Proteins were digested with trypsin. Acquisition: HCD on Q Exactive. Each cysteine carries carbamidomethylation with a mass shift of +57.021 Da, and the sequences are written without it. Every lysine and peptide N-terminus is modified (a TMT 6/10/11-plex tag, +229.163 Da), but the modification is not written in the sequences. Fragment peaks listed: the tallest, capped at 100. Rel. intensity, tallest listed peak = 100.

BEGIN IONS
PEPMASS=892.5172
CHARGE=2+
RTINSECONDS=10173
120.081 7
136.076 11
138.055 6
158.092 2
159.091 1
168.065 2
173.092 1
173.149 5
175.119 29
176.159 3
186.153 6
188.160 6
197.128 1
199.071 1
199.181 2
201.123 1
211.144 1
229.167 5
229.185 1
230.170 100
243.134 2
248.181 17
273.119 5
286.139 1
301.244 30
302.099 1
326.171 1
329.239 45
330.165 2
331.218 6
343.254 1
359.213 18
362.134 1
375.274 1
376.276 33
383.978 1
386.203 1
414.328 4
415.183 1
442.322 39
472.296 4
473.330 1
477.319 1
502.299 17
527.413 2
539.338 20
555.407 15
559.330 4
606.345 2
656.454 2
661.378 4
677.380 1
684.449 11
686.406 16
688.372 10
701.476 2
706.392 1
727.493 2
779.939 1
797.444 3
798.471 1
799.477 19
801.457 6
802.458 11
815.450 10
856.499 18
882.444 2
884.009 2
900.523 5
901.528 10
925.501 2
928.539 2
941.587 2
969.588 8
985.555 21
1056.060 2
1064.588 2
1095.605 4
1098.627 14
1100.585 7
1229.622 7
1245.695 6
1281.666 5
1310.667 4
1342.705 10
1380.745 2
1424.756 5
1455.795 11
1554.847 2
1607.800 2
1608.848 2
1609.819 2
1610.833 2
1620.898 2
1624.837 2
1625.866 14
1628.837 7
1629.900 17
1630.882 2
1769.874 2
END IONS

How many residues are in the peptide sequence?
The peptide is 11 residues long.

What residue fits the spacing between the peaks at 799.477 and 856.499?
It works out to 57.022, which fits glycine (G) (residue mass 57.021).

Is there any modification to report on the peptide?
No modifications to list.

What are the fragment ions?
imm. F (120.08), imm. Y (136.08), cleaved tag (230.17), internal-LE (243.13), internal-DGI (286.14), a_1 (301.24), internal-EDG (302.10), b_1 (329.24), y_1 (376.28), a_2 (414.33), internal-LEDG (415.18), b_2 (442.32), a_3 (527.41), y_2 (539.34), b_3 (555.41), a_4 (656.45), b_4 (684.45), y_3 (686.41), y_4-H2O (797.44), b_5 (799.48), y_4 (815.45), b_6 (856.50), precursor-NH3(2+) (884.01), y_5 (928.54), a_7 (941.59), b_7 (969.59), y_6 (985.56), b_8 (1098.63), y_7 (1100.59), y_8 (1229.62), b_9 (1245.70), y_9 (1342.71), y_10 (1455.80)

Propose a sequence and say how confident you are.
VLLEDGIEFYK
Match probability: 0.99

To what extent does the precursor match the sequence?
The calculated m/z comes out at 892.5159, for an error of +1.4 ppm.

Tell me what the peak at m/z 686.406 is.
At m/z 686.406: y_3, corresponding to the last 3 residues (FYK), charge 1+.